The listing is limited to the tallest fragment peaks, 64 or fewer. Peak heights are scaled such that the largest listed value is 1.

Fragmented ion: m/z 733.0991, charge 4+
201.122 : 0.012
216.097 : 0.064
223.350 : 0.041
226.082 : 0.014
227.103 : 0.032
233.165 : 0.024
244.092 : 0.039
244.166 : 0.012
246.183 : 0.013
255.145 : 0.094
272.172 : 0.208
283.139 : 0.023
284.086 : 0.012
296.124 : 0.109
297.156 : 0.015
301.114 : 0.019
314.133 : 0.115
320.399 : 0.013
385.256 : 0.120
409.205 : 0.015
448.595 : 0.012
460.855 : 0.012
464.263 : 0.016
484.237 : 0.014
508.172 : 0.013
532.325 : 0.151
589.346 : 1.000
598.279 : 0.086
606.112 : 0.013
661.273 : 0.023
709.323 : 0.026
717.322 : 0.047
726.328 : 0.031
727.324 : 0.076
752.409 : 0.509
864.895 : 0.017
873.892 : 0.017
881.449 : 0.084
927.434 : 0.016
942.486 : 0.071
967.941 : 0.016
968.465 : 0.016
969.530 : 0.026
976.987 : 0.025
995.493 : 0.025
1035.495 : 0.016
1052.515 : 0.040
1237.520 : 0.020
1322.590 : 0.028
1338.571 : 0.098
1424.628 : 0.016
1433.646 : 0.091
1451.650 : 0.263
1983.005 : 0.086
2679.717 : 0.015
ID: ATQGDFDHVEHTIPESLGNEYGFLPR
Est. probability: 0.90
Alternatives: none found
PTMs: none
Calculated monoisotopic mass: 2928.3678 Da
Explained intensity: 84%
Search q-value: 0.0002
Taxon: Nitrososphaera viennensis
Observed mass: 2928.367 Da
Residues the ladder does not order: A1-H11, P14-L17, P25-R26
Identified fragments: 589.346 (y5), 752.409 (y6), 1451.650 (b13), 272.172 (y2), 532.325 (y4), 385.256 (y3), 314.133 (PES internal), 296.124 (PES-18 internal), 1338.571 (b12), 255.145 (y2-17), 1433.646 (b13-18), 598.279 (PESLGN internal), 881.449 (y7), 216.097 (NE-28 internal), 717.322 (b13-18^2+), 1052.515 (y9), 244.092 (NE internal), 227.103 (PE internal), 726.328 (b13^2+), 995.493 (y8), 661.273 (b12-17^2+), 283.139 (b3-18), 1237.520 (b11), 301.114 (QGD internal), 873.892 (b16-18^2+), 1035.495 (y9-17), 967.941 (b18^2+), 484.237 (PESLG internal), 226.082 (NE-18 internal), 201.122 (SL internal)

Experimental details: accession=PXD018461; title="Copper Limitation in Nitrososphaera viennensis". The biological source of the sample is Nitrososphaera viennensis EN76. Sample details: strain: EN76; material: cells; treatment: copper limitation (TETA chelator); time: 13 days; extract: TRIzol protein extract. The peptides come from proteins digested with trypsin. Mass spectrometer: Q Exactive Plus. These are deconvoluted peaks, so an ion of higher charge, the precursor included, can appear at its 1+ m/z.